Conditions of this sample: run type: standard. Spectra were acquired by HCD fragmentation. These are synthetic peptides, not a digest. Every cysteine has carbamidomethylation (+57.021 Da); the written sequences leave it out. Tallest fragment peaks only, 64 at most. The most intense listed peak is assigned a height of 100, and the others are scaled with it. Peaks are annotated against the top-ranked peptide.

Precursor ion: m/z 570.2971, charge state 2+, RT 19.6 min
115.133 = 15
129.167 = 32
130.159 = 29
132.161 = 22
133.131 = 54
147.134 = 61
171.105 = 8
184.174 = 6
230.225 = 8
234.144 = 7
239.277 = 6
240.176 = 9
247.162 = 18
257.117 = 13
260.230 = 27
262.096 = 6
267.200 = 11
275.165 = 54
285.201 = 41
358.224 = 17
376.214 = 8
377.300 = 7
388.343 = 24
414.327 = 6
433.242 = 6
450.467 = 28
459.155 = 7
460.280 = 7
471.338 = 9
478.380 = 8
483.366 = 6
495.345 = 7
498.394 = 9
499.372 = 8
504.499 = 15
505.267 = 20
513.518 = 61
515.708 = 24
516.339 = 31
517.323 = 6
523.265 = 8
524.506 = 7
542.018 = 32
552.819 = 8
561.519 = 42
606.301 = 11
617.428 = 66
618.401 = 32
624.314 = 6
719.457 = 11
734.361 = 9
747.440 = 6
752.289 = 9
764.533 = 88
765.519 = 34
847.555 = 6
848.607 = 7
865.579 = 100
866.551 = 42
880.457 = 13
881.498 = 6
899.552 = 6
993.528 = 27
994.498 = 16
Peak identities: 752.29 b7+, 747.44 y6-NH3+
Candidate sequences: {"GGCTFTQKIK": "about even, 60%"}
Precursor neutral mass: 1138.580 Da